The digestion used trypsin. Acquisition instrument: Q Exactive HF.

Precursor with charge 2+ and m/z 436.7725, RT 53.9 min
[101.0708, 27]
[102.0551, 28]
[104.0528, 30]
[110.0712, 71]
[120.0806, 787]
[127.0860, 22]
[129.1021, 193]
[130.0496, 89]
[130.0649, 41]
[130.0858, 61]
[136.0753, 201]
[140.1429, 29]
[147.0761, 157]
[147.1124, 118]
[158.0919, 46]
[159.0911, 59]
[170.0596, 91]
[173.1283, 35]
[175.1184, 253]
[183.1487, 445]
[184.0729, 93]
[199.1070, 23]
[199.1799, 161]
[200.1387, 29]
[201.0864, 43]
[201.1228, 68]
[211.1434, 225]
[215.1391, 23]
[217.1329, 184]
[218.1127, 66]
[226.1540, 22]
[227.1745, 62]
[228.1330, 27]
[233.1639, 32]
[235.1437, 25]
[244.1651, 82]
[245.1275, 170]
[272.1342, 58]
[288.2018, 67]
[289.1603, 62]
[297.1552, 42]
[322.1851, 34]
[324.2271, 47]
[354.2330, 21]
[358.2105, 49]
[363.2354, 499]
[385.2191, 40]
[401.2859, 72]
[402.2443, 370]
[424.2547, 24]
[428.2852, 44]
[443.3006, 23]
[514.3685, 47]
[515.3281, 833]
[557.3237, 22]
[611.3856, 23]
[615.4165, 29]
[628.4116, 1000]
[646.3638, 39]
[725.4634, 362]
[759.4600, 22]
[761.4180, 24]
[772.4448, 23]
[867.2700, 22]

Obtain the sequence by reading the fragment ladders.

The precursor ion at m/z 436.7725 carries charge 2+, so its neutral mass is 871.530 Da.

y series from the C-terminal end, starting value H2O + H+ (19.018):
y1 175.1184: +156.1006 = R
y2 289.1603: +114.0419 = N
y3 402.2443: +113.0840 = L/I
y4 515.3281: +113.0838 = L/I
y5 628.4116: +113.0835 = L/I
y6 725.4634: +97.0518 = P
From: last y ion; to: whole peptide (MH+); difference: 147.07 = F

b-ion series, N-terminus onward, starting at 1.007 (a proton):
b2 245.1275: +244.1202 = possibly F + P, or L/I + M (order not shown)
b3 358.2105: +113.0830 = L/I

Peptide: FPLLLNR | calculated mass: 871.528 Da. Note that the steps do not separate L from I.

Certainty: 99%
Peak labels: 175.1184 = y1, 289.1603 = y2, 402.2443 = y3, 515.3281 = y4, 628.4116 = y5, 725.4634 = y6, 363.2354 = y6(2+), 245.1275 = b2, 358.2105 = b3, 158.0919 = y1-NH3, 272.1342 = y2-NH3, 385.2191 = y3-NH3, 611.3856 = y5-NH3, 217.1329 = a2, 183.1487 = internal-PL-CO, 199.1799 = internal-LL-CO, 200.1387 = internal-LN-CO, 211.1434 = internal-PL, 227.1745 = internal-LL, 228.1330 = internal-LN, 324.2271 = internal-PLL, 120.0806 = immonium F